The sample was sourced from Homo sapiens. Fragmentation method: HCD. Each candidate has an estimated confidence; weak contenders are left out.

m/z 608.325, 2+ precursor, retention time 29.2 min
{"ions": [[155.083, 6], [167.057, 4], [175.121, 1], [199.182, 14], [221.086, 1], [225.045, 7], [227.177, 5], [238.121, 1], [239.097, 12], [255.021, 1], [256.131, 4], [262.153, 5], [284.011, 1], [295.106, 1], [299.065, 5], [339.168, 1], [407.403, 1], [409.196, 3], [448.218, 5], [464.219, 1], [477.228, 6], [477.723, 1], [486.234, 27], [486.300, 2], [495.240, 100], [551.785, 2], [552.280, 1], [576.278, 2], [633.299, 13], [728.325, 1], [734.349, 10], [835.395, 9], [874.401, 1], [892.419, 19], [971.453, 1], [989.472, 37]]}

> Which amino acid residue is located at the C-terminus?
Arginine, symbol R.

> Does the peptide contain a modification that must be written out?
Negative.

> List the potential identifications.
ILPGTTGQGESR
Confidence in the match: 0.99

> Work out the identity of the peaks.
175.121 → y(1)
262.153 → y(2)
448.218 → y(4)
576.278 → y(5)
633.299 → y(6)
734.349 → y(7)
835.395 → y(8)
892.419 → y(9)
989.472 → y(10)
495.240 → y(10)(2+)
551.785 → y(11)(2+)
227.177 → b(2)
409.196 → y(8)-H2O(2+)
874.401 → y(9)-H2O
971.453 → y(10)-H2O
486.234 → y(10)-H2O(2+)
199.182 → a(2)
155.083 → PG internal
238.121 → PGT-H2O internal
256.131 → PGT internal

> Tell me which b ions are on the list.
b2.